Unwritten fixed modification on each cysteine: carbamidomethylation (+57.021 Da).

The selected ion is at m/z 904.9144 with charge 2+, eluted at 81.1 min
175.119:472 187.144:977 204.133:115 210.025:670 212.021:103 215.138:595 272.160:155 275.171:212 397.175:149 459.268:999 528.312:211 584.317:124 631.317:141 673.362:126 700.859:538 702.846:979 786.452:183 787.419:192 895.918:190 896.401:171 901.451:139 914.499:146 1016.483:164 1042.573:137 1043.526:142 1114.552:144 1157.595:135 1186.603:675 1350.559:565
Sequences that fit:
  AMSDLCAAAMRGDAAAAR - 90%
PTMs: only the fixed ones; Formula: C70H121N25O25S3; Mass error: +0.8 ppm; Matched intensity: 40%; Bond coverage: 5 of 17; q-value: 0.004; Order not shown by the fragments: A1-D4, L5-M10, G12-D13
Interpreted peaks:
175.119 472 y1
187.144 977 ?
204.133 115 ?
210.025 670 ?
212.021 103 ?
215.138 595 ?
272.160 155 ?
275.171 212 ?
397.175 149 ?
459.268 999 y5
528.312 211 ?
584.317 124 ?
631.317 141 y7
673.362 126 ?
700.859 538 ?
702.846 979 y14^2
786.452 183 ?
787.419 192 y8
895.918 190 parent-H2O^2
896.401 171 parent-NH3^2
901.451 139 ?
914.499 146 ?
1016.483 164 ?
1042.573 137 ?
1043.526 142 ?
1114.552 144 y12-NH3
1157.595 135 ?
1186.603 675 ?
1350.559 565 b13

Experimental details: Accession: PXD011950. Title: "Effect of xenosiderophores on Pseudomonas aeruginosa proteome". Species sampled: Pseudomonas aeruginosa PAO1. Recorded for this sample: strain: PAO1; material: cell lysate; medium: iron-starvation medium. Proteins were digested with trypsin. The instrument in this experiment was Q Exactive.